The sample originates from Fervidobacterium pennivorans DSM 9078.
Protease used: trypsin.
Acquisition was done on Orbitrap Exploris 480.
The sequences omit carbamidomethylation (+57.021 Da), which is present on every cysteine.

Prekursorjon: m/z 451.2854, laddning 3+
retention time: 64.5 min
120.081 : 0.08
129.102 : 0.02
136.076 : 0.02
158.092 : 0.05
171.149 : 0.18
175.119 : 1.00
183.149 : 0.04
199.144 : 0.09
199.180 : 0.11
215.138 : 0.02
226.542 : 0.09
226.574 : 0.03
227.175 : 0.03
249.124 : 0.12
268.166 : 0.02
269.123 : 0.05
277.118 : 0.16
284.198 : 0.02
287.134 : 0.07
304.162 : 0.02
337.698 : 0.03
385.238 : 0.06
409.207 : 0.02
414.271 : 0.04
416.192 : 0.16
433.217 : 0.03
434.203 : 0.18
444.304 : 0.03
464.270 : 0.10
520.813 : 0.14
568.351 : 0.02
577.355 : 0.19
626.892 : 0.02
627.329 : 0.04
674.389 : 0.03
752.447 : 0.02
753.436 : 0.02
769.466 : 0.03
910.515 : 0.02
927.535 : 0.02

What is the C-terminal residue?
Arginine, symbol R.

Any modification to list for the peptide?
None to report.

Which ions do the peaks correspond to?
| m/z | ion |
|---|---|
| 158.092 | y(1)-NH3 |
| 171.149 | a(2) |
| 175.119 | y(1) |
| 199.144 | b(2) |
| 199.180 | internal II-CO |
| 227.175 | internal II |
| 284.198 | internal IIG |
| 385.238 | y(6)++ |
| 444.304 | y(3) |
| 464.270 | y(8)++ |
| 520.813 | y(9)++ |
| 568.351 | y(10)-H2O++ |
| 577.355 | y(10)++ |
| 626.892 | y(11)++ |
| 752.447 | y(6)-NH3 |
| 769.466 | y(6) |
| 910.515 | y(8)-NH3 |
| 927.535 | y(8) |

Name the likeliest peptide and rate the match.
VVIIGTPIDLRR - 0.99

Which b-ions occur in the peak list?
b2.